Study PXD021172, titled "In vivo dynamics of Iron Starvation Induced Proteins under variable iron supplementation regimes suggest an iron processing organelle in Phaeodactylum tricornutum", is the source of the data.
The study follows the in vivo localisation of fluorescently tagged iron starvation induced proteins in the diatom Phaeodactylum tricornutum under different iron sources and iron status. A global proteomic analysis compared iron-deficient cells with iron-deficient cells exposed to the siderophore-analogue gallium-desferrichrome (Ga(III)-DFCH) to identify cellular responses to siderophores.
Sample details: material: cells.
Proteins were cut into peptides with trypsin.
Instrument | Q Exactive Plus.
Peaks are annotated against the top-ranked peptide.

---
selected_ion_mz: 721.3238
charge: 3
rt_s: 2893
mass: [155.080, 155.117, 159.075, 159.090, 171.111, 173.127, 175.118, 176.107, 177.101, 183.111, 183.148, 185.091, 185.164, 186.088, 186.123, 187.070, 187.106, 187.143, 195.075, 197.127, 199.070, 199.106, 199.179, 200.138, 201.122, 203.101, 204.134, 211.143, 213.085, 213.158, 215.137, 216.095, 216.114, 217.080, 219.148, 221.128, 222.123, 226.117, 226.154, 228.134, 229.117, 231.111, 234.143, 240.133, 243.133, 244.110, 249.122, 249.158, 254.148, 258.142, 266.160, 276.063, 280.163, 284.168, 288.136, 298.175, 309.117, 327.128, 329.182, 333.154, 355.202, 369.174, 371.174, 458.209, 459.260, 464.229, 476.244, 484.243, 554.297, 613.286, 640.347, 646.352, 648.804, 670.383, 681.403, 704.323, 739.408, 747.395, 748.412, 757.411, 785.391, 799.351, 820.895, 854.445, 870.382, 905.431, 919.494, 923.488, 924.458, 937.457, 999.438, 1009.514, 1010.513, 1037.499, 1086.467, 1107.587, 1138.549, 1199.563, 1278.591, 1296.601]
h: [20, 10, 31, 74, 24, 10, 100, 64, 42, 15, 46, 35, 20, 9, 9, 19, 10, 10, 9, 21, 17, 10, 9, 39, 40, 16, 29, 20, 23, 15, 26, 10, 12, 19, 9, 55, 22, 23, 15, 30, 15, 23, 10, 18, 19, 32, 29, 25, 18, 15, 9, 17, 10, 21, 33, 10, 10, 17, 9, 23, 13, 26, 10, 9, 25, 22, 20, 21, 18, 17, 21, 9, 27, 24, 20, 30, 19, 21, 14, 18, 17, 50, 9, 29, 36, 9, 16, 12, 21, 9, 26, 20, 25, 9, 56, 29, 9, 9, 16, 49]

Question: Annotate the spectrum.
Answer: y2 +HK = 284.168; y3 +A = 355.202; y4 +E = 484.243; y5 +E = 613.286; y7 +GE = 799.351; y8 +A = 870.382; y9 +E = 999.438; y10 +S = 1086.467; y11 +L = 1199.563; y12 +P = 1296.601; y12^2+ = 648.804; b2 +FT = 249.122; y2-H2O = 266.160; y12-H2O = 1278.591; b2-H2O = 231.111; b3-H2O = 288.136; a2 = 221.128; int(PLS-H2O) = 280.163; int(PLS) = 298.175; int(C[Carbamidomethyl]PL) = 371.174; immonium W = 159.090

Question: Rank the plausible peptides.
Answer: FTGWVDC[Carbamidomethyl]PLSEAGEEEAHK
Certainty: 99%
Alternatives: -

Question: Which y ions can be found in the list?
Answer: y2, y3, y4, y5, y7, y8, y9, y10, y11 and y12.

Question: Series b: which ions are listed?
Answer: b2.

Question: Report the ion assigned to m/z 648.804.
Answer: m/z 648.804 is y12^2+: the last 12 residues (PLSEAGEEEAHK), charge 2+.

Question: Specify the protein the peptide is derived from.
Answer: Phosphoglycerate mutase (PGAM_4, B7GEI2), residues 71 to 89.